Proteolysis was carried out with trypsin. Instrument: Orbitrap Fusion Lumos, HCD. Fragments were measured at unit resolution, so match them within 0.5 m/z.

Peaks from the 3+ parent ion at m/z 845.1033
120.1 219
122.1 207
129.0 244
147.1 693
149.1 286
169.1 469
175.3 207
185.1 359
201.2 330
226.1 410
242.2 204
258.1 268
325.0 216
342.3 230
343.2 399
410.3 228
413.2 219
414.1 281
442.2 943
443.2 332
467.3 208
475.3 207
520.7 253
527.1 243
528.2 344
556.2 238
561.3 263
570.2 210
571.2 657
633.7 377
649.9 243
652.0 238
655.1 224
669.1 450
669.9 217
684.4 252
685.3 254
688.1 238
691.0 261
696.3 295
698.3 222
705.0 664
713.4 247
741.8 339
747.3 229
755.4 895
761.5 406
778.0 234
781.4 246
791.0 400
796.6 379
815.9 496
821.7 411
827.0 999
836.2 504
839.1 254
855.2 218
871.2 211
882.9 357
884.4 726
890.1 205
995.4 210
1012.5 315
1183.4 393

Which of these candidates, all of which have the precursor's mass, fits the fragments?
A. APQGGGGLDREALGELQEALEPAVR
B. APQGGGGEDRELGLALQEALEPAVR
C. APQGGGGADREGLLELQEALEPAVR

B.

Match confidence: 99%
Ion assignments: y4 at 442.2, y5 at 571.2, y6 at 684.4, y7 at 755.4, y8 at 884.4, y9 at 1012.5, y16++ at 882.9, y23++ at 1183.4, y24+++ at 821.7, b2 at 169.1, b3++ at 149.1, b14++ at 669.1, b15++ at 705.0, b16++ at 761.5, b18++ at 890.1, b15-NH3++ or b15-H2O++ at 696.3, p-H2O+++ at 839.1, y4 isotope at 443.2